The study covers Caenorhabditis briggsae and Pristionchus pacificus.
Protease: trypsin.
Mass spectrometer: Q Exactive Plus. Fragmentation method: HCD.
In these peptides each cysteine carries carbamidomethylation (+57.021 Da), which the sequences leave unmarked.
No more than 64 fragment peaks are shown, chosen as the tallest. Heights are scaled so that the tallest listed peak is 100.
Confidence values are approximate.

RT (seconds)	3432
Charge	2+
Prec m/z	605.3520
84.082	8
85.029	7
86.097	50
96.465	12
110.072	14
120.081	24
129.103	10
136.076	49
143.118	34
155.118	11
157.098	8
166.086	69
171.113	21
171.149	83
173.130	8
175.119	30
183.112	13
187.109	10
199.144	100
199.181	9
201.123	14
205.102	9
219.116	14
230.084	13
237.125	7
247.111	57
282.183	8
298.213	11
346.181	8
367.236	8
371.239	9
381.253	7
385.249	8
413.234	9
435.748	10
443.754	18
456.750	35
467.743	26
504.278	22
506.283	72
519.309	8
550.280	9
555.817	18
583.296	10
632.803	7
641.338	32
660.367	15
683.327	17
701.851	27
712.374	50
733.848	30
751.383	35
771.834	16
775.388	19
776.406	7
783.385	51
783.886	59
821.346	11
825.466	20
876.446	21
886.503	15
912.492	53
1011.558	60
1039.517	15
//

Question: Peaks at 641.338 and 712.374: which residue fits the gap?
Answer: A residue mass of 71.037, that of alanine (A), matches the observed gap of 71.036.

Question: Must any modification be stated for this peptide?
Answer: No modification to report.

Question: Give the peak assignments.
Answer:
175.119,y1
504.278,y4
641.338,y5
712.374,y6
825.466,y7
413.234,y7^2+
912.492,y8
456.750,y8^2+
1011.558,y9
506.283,y9^2+
555.817,y10^2+
199.144,b2
298.213,b3
385.249,b4
367.236,b4-18
171.149,a2
173.130,int(SL-28)
183.112,int(SL-18)
187.109,int(VS)
201.123,int(SL)
86.097,immonium L/I
110.072,immonium H

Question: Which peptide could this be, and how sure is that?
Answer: VVVSLAHSLER
Assignment confidence: 0.99